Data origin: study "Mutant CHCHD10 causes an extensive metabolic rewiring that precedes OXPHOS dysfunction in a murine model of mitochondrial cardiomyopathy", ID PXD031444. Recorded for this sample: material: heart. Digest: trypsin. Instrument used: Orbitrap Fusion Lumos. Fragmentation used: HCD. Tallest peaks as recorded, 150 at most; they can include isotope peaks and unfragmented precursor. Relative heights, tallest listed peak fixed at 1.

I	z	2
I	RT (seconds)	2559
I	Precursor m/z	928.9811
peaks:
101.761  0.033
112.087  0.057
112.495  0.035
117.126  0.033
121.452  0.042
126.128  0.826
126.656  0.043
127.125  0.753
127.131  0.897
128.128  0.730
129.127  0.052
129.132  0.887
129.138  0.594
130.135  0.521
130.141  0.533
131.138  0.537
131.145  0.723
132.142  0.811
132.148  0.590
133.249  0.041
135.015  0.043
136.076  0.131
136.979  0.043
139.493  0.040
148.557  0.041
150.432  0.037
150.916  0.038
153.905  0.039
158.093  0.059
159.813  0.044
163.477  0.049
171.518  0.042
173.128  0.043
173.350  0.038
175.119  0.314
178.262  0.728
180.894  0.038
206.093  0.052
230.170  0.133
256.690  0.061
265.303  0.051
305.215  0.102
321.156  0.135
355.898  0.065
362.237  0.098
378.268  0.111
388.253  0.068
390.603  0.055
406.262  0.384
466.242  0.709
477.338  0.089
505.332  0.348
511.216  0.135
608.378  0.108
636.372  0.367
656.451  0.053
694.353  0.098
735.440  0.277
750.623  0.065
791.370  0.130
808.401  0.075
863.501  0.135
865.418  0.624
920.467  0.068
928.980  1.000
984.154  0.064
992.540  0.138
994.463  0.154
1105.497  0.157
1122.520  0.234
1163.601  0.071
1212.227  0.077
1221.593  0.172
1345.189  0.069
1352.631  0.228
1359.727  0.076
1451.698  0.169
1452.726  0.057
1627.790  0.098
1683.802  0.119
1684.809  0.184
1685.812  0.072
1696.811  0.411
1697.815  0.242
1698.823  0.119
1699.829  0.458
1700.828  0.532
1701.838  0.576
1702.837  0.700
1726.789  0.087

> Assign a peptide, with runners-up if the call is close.
[+304.2071]-TVMVQEGNVEGAYR (99%)

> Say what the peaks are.
175.119 [y1] | 466.242 [y4] | 694.353 [y6] | 808.401 [y7] | 865.418 [y8] | 994.463 [y9] | 1122.520 [y10] | 1221.593 [y11] | 1352.631 [y12] | 1451.698 [y13] | 406.262 [b1] | 505.332 [b2] | 636.372 [b3] | 735.440 [b4] | 863.501 [b5] | 992.540 [b6] | 1163.601 [b8] | 158.093 [y1-NH3] | 321.156 [y2-NH3] | 791.370 [y7-NH3] | 1105.497 [y10-NH3] | 378.268 [a1] | 477.338 [a2] | 608.378 [a3] | 920.467 [p-NH3++] | 928.980 [p++] | 112.087 [R-NH3 immonium] | 136.076 [Y immonium] | 305.215 [tag ion] | 126.128 [reporter] | 127.125 [reporter] | 127.131 [reporter] | 128.128 [reporter] | 129.127 [reporter] | 129.132 [reporter] | 129.138 [reporter] | 130.135 [reporter] | 130.141 [reporter] | 131.138 [reporter] | 131.145 [reporter] | 132.142 [reporter] | 132.148 [reporter]

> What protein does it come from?
Small ribosomal subunit protein bS21m (Mrps21, P58059), residues 11 to 24.